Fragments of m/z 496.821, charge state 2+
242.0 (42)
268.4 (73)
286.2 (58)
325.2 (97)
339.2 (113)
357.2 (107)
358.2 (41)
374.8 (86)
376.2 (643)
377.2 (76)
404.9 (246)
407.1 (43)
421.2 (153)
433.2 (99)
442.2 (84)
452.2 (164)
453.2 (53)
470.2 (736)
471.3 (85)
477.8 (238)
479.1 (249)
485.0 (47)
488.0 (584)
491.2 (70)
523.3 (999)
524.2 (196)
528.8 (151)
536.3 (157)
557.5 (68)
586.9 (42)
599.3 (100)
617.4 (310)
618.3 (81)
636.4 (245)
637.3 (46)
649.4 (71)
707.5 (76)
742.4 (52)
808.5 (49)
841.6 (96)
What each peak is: 523.3 y2+; 470.2 b5+; 376.2 y1+; 488.0 prec-H2O++; 617.4 b6+; 404.9 y5++; 636.4 y3+; 524.2 y2+ M+1; 452.2 b5-H2O+ or y6-H2O++; 339.2 b4-H2O+; 357.2 b4+; 599.3 b6-H2O+; 471.3 b5+ M+1; 618.3 b6+ M+1; 377.2 y1+ M+1; 707.5 y4+; 286.2 b3+; 808.5 y5+; 637.3 y3+ M+1
Candidate: ALTALFK[+229.1629] 0.99
Modifications: a TMT 6/10/11-plex tag on K7
Theoretical neutral mass: 991.6269 Da
Matched intensity: 71%
Bond coverage: 5 of 6
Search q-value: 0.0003
Protein match: Ataxin-10 (ATXN10, Q9UBB4)
Location: 28-34
Observed mass: 991.627 Da

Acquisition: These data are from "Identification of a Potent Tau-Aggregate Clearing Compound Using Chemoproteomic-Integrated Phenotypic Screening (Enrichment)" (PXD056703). The sample analysed here came from Homo sapiens. Recorded for this sample: strain: SH-SY5Y; material: cell lysate; extract: streptavidin enrichment of probe-labelled proteins. Protein digestion was performed with trypsin. Spectra from Orbitrap Fusion Lumos, fragmentation method CID. Expect fragment mass errors of up to 0.5 m/z.